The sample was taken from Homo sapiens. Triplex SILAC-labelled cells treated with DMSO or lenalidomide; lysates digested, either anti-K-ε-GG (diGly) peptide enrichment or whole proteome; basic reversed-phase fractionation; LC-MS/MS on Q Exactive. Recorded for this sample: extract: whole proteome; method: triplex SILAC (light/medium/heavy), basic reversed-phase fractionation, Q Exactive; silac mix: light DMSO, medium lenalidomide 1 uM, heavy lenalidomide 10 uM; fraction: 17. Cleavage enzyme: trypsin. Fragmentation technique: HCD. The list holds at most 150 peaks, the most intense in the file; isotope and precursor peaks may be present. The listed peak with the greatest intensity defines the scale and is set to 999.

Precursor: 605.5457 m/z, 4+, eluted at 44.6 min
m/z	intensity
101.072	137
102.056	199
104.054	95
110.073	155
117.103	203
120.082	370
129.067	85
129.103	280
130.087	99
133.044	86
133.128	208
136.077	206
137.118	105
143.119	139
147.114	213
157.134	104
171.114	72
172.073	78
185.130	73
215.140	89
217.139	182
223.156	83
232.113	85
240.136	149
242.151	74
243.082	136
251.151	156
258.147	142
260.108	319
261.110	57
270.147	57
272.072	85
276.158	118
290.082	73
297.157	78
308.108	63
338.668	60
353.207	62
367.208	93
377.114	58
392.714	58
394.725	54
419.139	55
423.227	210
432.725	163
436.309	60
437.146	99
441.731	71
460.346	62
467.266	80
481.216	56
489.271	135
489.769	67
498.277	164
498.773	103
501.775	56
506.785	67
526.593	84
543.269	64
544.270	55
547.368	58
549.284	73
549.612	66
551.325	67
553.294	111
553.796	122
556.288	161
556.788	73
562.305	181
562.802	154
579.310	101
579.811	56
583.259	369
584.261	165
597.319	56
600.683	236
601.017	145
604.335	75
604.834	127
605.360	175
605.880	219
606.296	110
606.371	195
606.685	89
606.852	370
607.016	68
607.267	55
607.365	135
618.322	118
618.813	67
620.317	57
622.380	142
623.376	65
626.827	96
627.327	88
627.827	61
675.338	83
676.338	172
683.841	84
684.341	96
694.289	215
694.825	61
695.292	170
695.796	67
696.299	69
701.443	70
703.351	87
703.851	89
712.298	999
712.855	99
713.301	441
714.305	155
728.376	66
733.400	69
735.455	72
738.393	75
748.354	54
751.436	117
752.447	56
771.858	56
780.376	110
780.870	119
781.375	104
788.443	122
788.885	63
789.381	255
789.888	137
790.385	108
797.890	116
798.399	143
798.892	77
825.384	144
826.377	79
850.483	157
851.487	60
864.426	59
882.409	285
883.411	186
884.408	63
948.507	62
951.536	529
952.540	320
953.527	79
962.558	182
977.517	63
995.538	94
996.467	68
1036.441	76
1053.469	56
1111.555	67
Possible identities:
* EKKHDIMIQENGNGLEC[Carbamidomethyl]FEK [almost certain]
Mods: carbamidomethylation on C17
Chemical formula: C102H163N29O35S2
Calculated mass: 2418.1308 Da
Error: +9.5 ppm
Share of listed intensity explained: 50%
Protein's organism: Homo sapiens
Order not shown by the fragments: E1-K2, K3-M7
Peak identities:
y1 +K 147.11
y2 +E 276.16
y3 +F 423.23
y4 +C[Carbamidomethyl] 583.26
y5 +E 712.30
y6 +L 825.38
y7 +G 882.41
y8 +N 996.47
y9 +G 1053.47
b2 +EK 258.15
b7(2+) 441.73
b8 +I 995.54
b8(2+) 498.28
b9(2+) +Q 562.31
b10(2+) +E 626.83
b11(2+) +N 683.84
b14(2+) +GNG 797.89
y1-H2O 129.10
y1-NH3 130.09
y5-H2O 694.29
y9-NH3 1036.44
y14-NH3(2+) 826.38
b2-H2O 240.14
b5-H2O 620.32
b6-H2O 733.40
b6-H2O(2+) 367.21
b7-H2O(2+) 432.73
b8-H2O 977.52
b8-H2O(2+) 489.27
b9-H2O(2+) 553.29
b9-NH3(2+) 553.80
b10-NH3(2+) 618.32
b11-NH3(2+) 675.34
b12-H2O(2+) 703.35
b12-NH3(2+) 703.85
b14-H2O(2+) 788.89
b14-NH3(2+) 789.38
a1 102.06
int. GL-CO 143.12
int. GL 171.11
int. NG 172.07
int. IQ 242.15
int. EC[Carbamidomethyl]-H2O 272.07
int. EC[Carbamidomethyl] 290.08
int. C[Carbamidomethyl]F 308.11
imm Q 101.07
imm M 104.05
imm H 110.07
imm F 120.08
imm C(cam) 133.04
b8-H2O(2+) 13C 489.77
b9(2+) 13C 562.80
y4 13C 584.26
b10(2+) 13C 627.33
b10(2+) 13C2 627.83
b11(2+) 13C 684.34
y5-H2O 13C 695.29
y5-H2O 13C2 696.30
y5 13C 713.30
y5 13C2 714.31
b14-NH3(2+) 13C 789.89
b14-NH3(2+) 13C2 790.39
y7 13C 883.41
y7 13C2 884.41